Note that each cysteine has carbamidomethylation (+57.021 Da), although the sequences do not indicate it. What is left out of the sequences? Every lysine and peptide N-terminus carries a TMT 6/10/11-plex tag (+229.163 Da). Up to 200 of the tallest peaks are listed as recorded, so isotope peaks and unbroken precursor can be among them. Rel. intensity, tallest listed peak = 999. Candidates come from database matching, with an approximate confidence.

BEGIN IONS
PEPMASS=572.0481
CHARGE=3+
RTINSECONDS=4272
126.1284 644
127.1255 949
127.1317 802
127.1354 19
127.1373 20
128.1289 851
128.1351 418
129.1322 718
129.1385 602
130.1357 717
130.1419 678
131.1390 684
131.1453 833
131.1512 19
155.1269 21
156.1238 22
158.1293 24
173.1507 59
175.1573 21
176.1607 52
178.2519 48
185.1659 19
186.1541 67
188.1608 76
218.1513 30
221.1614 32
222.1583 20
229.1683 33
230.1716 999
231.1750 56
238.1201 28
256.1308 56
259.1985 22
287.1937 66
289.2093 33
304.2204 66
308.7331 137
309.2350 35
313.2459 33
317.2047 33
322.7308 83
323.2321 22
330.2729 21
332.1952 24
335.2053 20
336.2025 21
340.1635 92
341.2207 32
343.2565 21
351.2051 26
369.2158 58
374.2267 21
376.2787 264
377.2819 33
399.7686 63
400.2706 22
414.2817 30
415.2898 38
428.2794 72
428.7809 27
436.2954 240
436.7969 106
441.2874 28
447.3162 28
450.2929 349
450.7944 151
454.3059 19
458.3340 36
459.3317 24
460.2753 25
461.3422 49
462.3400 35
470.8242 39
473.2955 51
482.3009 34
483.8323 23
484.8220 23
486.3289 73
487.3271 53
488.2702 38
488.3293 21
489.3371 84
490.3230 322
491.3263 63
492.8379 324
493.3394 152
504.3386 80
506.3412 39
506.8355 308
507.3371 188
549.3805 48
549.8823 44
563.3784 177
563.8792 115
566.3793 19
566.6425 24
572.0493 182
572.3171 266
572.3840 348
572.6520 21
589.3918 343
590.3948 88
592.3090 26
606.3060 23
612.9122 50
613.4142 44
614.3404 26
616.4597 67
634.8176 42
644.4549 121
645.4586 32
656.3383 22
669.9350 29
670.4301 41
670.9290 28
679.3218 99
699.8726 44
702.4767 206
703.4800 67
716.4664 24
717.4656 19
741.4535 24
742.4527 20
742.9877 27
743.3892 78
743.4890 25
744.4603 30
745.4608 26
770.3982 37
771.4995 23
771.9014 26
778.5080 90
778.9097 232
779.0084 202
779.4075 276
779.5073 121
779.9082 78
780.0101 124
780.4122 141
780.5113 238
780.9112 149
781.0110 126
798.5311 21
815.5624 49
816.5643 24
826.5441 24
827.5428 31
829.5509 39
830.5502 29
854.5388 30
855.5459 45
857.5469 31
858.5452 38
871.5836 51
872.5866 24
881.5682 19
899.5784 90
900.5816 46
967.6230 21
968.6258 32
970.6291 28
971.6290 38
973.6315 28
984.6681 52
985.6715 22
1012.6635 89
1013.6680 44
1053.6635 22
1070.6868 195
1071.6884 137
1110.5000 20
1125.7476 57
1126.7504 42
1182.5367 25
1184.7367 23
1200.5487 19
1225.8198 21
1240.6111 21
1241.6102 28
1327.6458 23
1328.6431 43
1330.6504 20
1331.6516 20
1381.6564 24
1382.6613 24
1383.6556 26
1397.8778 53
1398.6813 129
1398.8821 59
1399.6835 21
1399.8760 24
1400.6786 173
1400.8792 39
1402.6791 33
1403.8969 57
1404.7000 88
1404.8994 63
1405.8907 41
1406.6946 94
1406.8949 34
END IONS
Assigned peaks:
- 376.2787: y1 +K
- 490.3230: y2 +N
- 589.3918: y3 +V
- 702.4767: y4 +I
- 815.5624: y5 +I
- 973.6315: y7 +GT
- 1070.6868: y8 +P
- 287.1937: b1 +G
- 644.4549: b2 +K
- 322.7308: b2^2
- 798.5311: b4 +PG
- 399.7686: b4^2
- 899.5784: b5 +T
- 450.2929: b5^2
- 1012.6635: b6 +I
- 506.8355: b6^2
- 1125.7476: b7 +I
- 563.3784: b7^2
- 612.9122: b8^2 +V
- 669.9350: b9^2 +N
- 473.2955: y2-17
- 1053.6635: y8-17
- 881.5682: b5-18
- 441.2874: b5-18^2
- 259.1985: a1
- 616.4597: a2
- 871.5836: a5
- 984.6681: a6
- 566.3793: precursor-17^3
- 572.0493: precursor^3
- 238.1201: int(PGT-18)
- 256.1308: int(PGT)
- 369.2158: int(PGTI)
- 482.3009: int(PGTII)
- 230.1716: tag ion
- 126.1284: reporter ion
- 127.1255: reporter ion
- 127.1317: reporter ion
- 127.1354: reporter ion
- 127.1373: reporter ion
- 128.1289: reporter ion
- 128.1351: reporter ion
- 129.1322: reporter ion
- 129.1385: reporter ion
- 130.1357: reporter ion
- 130.1419: reporter ion
- 131.1390: reporter ion
- 131.1453: reporter ion
- 131.1512: reporter ion
- 231.1750: tag ion+i
- 323.2321: b2^2+i
- 377.2819: y1+i
- 400.2706: b4^2+i
- 450.7944: b5^2+i
- 491.3263: y2+i
- 507.3371: b6^2+i
- 563.8792: b7^2+i
- 572.3840: precursor^3+i
- 590.3948: y3+i
- 613.4142: b8^2+i
- 645.4586: b2+i
- 703.4800: y4+i
- 816.5643: y5+i
- 872.5866: a5+i
- 900.5816: b5+i
- 985.6715: a6+i
- 1013.6680: b6+i
- 1071.6884: y8+i
- 1126.7504: b7+i
Hits: {"GKPGTIIVNK": "near certain, 99%"}
Mods: only the fixed ones
Chemical formula: C70[13C]12H143N16[15N]3O19
Mass error: +6.0 ppm
Intensity explained: 66%
Backbone bonds with an ion: 9 of 9
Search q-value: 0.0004
From protein: Fumarate reductase/succinate dehydrogenase flavoprotein domain protein (Dhaf_0777, B8FWV5)
Species: Desulfitobacterium hafniense
Measured neutral mass: 1713.122 Da

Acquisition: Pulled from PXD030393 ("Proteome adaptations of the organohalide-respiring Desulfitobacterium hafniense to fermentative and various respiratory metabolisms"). Organism of origin: Desulfitobacterium hafniense DCB-2. Experimental condition: strain: DCB-2; material: cells; extract: OFF-Gel peptide fraction; fraction: 12. Enzyme used for proteolysis: trypsin. Spectra were recorded on Orbitrap Fusion Lumos using HCD fragmentation.